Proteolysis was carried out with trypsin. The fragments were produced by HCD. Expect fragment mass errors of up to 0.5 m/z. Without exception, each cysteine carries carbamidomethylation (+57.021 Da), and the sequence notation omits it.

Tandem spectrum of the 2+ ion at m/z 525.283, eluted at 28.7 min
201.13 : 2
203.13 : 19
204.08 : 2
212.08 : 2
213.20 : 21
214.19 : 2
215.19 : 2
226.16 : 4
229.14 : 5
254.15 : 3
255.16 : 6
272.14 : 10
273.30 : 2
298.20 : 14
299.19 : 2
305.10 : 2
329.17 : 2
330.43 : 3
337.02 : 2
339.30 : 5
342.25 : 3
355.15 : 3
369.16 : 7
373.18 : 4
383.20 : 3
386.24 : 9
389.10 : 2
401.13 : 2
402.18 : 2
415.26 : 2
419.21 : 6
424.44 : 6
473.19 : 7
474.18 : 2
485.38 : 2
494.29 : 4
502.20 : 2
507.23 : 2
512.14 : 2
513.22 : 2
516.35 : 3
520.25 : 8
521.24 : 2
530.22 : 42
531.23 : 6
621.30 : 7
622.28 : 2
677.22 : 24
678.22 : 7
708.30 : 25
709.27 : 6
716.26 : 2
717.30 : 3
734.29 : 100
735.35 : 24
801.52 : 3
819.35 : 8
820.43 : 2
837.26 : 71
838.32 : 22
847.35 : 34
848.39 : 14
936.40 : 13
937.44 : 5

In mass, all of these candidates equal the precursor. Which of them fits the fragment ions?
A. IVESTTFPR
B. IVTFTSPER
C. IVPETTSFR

A fits best. Matched b and y fragment ions: 11 for A, 6 for B and 5 for C.

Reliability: high
What each peak is: {"y2": 272.14, "y3": 419.21, "y4": 520.25, "y5": 621.30, "y6": 708.30, "y7": 837.26, "y8": 936.40, "b2": 213.20, "b3": 342.25, "b5": 530.22, "y2-H2O": 254.15, "y2-NH3": 255.16, "y7-H2O": 819.35, "p-H2O 2+": 516.35, "y4 isotope": 521.24, "b5 isotope": 531.23, "y5 isotope": 622.28, "y6 isotope": 709.27, "y7 isotope": 838.32, "y8 isotope": 937.44}